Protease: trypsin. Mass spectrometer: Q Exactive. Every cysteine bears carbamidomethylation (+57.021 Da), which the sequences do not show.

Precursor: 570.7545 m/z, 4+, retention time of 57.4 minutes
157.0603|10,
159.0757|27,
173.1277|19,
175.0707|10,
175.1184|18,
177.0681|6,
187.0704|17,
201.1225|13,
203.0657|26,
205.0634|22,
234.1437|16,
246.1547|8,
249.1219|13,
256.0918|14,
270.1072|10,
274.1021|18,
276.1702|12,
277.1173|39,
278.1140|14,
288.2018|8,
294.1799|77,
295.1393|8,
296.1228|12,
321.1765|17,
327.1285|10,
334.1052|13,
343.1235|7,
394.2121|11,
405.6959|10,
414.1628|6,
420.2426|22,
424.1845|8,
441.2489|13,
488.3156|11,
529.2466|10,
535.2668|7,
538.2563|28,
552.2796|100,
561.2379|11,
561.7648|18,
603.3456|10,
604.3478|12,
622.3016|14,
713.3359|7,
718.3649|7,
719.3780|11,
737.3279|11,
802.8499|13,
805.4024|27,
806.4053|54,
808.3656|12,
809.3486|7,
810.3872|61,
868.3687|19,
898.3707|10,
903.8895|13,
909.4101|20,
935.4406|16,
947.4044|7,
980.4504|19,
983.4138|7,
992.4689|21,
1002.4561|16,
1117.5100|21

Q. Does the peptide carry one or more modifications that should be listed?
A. No reportable modification.

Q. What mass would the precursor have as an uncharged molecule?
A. 2278.989 Da = 4 × (m/z − 1.00728).

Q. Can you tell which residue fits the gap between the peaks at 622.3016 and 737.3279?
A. The gap comes to 115.0263. The residue that fits is aspartate (D), residue mass 115.0269.

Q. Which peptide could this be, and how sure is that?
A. LSDASAMDEDKHATADSDVSSK
Assignment confidence: 99%

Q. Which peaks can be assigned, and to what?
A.
420.2426  y4
1117.5100  y11
909.4101  y9
173.1277  a2
980.4504  y10
868.3687  y16²⁺
274.1021  int SDA
321.1765  y3
234.1437  y2
256.0918  int SDA-H2O
622.3016  y6
802.8499  y15²⁺
201.1225  b2
903.8895  y17²⁺
808.3656  y8
737.3279  y7
535.2668  y5
947.4044  y18²⁺

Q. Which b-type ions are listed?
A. b2.